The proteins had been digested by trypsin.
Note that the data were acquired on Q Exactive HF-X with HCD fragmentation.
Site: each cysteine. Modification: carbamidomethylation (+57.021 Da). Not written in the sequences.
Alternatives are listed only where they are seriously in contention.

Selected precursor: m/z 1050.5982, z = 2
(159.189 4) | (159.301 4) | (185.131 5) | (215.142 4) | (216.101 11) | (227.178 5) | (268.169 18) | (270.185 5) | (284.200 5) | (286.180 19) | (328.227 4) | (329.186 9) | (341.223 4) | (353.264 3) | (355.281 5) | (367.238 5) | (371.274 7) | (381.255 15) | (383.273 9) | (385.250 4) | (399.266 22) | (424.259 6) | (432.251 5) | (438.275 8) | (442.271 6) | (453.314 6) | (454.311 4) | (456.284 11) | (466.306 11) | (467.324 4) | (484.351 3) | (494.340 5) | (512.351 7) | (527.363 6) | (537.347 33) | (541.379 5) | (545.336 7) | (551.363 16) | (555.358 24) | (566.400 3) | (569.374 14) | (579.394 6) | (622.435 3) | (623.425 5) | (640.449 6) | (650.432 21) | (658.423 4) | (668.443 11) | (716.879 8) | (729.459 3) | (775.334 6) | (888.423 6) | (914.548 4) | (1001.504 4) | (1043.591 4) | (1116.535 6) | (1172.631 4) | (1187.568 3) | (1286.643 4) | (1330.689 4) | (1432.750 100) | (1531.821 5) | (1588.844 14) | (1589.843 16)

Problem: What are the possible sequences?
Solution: {"IATLLGVPYEEANAIIDAVK": "99%"}

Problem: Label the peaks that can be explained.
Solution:
m/z 1432.750: y(13)
m/z 399.266: b(4)
m/z 650.432: b(7)-H2O
m/z 286.180: b(3)
m/z 268.169: b(3)-H2O
m/z 1589.843: y(15) isotope
m/z 551.363: b(6)-H2O
m/z 381.255: b(4)-H2O
m/z 1588.844: y(15)
m/z 569.374: b(6)
m/z 668.443: b(7)
m/z 383.273: LLGV internal
m/z 716.879: y(13)++
m/z 545.336: y(5)
m/z 512.351: b(5)
m/z 640.449: a(7)
m/z 541.379: a(6)
m/z 270.185: LGV internal
m/z 367.238: LGVP internal
m/z 432.251: y(4)
m/z 494.340: b(5)-H2O
m/z 284.200: LLG internal
m/z 227.178: LL internal
m/z 185.131: b(2)
m/z 1531.821: y(14)
m/z 658.423: y(6)
m/z 385.250: TLLG internal
m/z 1043.591: y(10)
m/z 914.548: y(9)
m/z 215.142: TL internal
m/z 1172.631: y(11)
m/z 328.227: TLL internal
m/z 729.459: y(7)